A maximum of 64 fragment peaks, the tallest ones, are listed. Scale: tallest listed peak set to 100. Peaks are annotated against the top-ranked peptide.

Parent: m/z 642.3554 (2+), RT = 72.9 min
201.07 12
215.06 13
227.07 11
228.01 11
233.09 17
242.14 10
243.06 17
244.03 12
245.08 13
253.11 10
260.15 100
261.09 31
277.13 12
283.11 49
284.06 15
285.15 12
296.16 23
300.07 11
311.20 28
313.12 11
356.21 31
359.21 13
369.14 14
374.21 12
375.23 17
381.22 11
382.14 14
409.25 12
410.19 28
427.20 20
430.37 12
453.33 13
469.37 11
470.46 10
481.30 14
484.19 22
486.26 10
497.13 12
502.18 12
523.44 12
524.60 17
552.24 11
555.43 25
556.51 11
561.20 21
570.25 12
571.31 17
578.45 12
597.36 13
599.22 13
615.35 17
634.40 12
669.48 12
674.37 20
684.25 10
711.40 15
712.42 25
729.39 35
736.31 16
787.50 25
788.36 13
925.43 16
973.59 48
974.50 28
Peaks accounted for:
260.15	y2+
359.21	y3+
555.43	y5+
669.48	y6+
374.21	b3+
502.18	b5+
615.35	b6+
729.39	b7+
925.43	b9+
242.14	y2-H2O+
243.06	b2-H2O+
356.21	b3-H2O+
427.20	b4-H2O+
484.19	b5-H2O+
597.36	b6-H2O+
711.40	b7-H2O+
233.09	a2+
556.51	y5+ 13C
Candidate: EMLAGLNPVVIQ
Confidence in the match: 0.99
Elemental formula: C57H98N14O17S; Precursor error: +0.6 ppm; Share of listed intensity explained: 34%; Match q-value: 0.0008; Termini: one end was not made by the enzyme; Residues whose order the peaks leave open: E1-L3, A4-G5, P8-V9, I11-Q12

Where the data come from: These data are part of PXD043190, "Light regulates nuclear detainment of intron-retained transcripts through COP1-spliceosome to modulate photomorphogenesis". The sample was taken from Arabidopsis thaliana. The protease used was trypsin. The spectra come from Orbitrap Fusion, and fragmentation was by HCD. MS2 resolution: low (0.5 m/z tolerance).